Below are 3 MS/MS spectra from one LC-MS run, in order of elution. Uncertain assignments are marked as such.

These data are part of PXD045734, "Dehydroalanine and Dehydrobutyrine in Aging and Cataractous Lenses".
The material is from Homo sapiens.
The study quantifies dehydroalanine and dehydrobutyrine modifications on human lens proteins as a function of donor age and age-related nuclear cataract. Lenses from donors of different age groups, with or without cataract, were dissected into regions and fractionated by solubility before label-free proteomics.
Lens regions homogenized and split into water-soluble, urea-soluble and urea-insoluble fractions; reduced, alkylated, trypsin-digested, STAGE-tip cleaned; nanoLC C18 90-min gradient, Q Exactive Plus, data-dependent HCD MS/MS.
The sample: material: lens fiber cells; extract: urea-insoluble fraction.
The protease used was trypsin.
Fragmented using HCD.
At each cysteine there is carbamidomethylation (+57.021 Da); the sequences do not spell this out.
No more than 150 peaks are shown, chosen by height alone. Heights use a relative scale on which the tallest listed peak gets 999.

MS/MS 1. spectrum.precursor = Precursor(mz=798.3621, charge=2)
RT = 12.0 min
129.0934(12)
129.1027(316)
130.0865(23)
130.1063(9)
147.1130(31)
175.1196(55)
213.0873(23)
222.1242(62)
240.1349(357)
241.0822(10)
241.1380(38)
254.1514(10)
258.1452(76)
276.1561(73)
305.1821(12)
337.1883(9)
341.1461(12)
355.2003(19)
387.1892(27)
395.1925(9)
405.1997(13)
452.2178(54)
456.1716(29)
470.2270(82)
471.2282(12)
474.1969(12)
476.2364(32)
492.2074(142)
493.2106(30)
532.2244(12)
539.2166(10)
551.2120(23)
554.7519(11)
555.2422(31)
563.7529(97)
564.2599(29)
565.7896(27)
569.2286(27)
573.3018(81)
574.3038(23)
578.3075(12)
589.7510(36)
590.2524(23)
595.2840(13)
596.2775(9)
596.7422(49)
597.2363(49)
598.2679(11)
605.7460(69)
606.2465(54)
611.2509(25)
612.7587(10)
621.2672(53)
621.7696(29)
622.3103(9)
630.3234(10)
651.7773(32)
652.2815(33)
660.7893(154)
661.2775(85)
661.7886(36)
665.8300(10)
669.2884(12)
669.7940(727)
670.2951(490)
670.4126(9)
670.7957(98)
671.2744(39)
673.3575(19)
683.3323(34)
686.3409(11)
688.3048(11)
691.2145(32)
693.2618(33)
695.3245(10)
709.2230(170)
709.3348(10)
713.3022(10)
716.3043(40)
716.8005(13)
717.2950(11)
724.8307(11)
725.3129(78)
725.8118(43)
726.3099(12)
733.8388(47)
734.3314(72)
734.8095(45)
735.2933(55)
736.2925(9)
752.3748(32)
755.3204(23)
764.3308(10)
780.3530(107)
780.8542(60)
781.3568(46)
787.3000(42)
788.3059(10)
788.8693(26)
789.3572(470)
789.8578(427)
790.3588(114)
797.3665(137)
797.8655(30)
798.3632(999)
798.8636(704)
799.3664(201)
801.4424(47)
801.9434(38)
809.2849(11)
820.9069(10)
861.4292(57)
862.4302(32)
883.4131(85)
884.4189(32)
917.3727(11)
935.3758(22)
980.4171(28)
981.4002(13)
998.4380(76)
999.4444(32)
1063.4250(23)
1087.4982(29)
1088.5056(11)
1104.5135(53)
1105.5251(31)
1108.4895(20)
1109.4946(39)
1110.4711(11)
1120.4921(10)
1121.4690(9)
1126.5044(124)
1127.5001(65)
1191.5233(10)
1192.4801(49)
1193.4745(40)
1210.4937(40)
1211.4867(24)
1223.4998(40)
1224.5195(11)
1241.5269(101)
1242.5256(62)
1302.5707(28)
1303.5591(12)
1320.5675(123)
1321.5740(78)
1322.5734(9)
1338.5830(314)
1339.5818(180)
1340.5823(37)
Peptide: EKPDQDAEGKAEEK with a sodium ion in place of a proton (+21.982 Da) (unlocalised)
Reliability: 90%
Ions assigned:
129.1027 → y1-H2O
130.0865 → y1-NH3
130.1063 → y1-H2O 13C
147.1130 → y1
213.0873 → int(PD)
240.1349 → b2-H2O
241.1380 → b2-H2O 13C
258.1452 → b2
276.1561 → y2
337.1883 → b3-H2O
341.1461 → int(PDQ)
355.2003 → b3
387.1892 → y3-H2O
405.1997 → y3
452.2178 → b4-H2O
456.1716 → int(PDQD)
470.2270 → b4
471.2282 → b4 13C
476.2364 → y4
554.7519 → y10-H2O^2
555.2422 → y10-NH3^2
563.7529 → y10^2
564.2599 → y10^2 13C
612.7587 → y11-NH3^2
621.2672 → y11^2
621.7696 → y11^2 13C
651.7773 → b12-H2O^2
652.2815 → b12-NH3^2
660.7893 → b12^2
661.2775 → y12-NH3^2
669.7940 → y12^2
670.2951 → y12^2 13C
670.7957 → y12^2 13C2
713.3022 → b6
716.3043 → b13-H2O^2
716.8005 → b13-H2O^2 13C
724.8307 → y13-H2O^2
725.3129 → b13^2
725.8118 → b13^2 13C
726.3099 → b13^2 13C2
733.8388 → y13^2
789.3572 → p-H2O^2
789.8578 → p-H2O^2 13C
790.3588 → p-H2O^2 13C2
798.3632 → p^2
798.8636 → p^2 13C
799.3664 → p^2 13C2
883.4131 → y8
884.4189 → y8 13C
917.3727 → b8-H2O
935.3758 → b8
998.4380 → y9
999.4444 → y9 13C
1108.4895 → y10-H2O
1120.4921 → b10
1126.5044 → y10
1127.5001 → y10 13C
1191.5233 → b11
1241.5269 → y11
1242.5256 → y11 13C
1302.5707 → b12-H2O
1320.5675 → b12
1321.5740 → b12 13C
1322.5734 → b12 13C2
1338.5830 → y12
1339.5818 → y12 13C
1340.5823 → y12 13C2

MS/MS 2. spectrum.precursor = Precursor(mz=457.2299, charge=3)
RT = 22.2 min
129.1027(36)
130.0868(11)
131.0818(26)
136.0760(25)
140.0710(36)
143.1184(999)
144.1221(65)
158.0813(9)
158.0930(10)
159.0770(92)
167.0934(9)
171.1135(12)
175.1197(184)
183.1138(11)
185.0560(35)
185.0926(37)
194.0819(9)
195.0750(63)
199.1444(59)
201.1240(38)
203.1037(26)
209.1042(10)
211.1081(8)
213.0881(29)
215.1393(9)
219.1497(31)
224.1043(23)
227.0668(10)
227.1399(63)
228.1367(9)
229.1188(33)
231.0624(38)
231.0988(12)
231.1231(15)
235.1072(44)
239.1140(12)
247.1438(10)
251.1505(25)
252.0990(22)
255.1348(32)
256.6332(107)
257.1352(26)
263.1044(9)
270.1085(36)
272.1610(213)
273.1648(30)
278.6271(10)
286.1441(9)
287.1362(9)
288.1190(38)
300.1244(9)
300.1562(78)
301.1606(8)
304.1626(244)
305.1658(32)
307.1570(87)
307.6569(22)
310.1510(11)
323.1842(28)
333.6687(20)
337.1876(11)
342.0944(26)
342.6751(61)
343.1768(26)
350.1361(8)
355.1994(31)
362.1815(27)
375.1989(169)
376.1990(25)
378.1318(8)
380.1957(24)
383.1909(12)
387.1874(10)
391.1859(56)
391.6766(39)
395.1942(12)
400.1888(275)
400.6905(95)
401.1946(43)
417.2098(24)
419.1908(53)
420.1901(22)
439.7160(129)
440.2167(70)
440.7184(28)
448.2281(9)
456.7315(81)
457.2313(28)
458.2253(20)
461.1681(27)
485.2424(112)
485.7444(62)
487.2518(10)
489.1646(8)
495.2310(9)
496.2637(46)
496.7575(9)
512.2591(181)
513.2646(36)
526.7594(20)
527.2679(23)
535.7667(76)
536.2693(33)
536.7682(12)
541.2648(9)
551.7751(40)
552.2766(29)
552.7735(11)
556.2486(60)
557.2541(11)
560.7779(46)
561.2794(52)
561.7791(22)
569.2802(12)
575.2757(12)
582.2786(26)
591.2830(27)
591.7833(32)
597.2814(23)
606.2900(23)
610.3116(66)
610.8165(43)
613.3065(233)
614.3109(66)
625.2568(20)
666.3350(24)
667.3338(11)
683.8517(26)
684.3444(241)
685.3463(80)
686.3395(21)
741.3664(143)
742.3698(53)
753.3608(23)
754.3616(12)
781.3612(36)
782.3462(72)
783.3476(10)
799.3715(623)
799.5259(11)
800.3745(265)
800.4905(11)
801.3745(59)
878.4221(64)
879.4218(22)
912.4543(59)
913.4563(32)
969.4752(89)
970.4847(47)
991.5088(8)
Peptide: no confident match

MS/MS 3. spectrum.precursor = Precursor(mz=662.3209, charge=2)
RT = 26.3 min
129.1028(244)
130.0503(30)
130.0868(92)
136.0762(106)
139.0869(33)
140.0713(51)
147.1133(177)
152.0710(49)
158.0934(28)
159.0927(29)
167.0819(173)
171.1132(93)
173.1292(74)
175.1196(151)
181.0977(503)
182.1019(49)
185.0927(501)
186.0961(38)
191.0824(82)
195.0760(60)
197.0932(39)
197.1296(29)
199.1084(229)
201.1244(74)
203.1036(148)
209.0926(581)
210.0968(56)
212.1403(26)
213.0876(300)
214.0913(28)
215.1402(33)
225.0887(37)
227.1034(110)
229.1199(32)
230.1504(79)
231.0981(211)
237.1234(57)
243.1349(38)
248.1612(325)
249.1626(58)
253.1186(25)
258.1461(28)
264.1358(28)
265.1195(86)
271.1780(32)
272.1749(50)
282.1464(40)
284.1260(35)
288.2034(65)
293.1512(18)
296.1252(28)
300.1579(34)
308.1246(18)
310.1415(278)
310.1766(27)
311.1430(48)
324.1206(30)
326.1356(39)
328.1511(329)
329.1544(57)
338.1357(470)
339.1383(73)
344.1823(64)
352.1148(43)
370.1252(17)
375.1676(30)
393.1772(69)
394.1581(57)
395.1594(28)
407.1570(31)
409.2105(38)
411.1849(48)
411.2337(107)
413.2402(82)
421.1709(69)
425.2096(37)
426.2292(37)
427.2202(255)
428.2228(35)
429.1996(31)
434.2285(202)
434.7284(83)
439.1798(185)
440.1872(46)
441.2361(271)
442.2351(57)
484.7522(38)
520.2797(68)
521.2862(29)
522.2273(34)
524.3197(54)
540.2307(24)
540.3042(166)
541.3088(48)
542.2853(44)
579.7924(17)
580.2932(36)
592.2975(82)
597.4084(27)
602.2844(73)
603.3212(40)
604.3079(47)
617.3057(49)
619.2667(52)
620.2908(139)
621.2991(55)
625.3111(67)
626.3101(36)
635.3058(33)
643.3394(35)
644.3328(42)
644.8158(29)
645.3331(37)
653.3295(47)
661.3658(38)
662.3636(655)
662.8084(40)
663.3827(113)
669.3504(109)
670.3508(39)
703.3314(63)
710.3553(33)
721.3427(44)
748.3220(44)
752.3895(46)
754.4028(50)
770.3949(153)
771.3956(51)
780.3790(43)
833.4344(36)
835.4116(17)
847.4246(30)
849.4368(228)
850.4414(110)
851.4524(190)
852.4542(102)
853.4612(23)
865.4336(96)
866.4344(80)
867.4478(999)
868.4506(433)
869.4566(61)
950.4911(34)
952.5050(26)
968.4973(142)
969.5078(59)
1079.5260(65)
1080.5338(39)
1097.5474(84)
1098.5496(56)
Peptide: no peptide assigned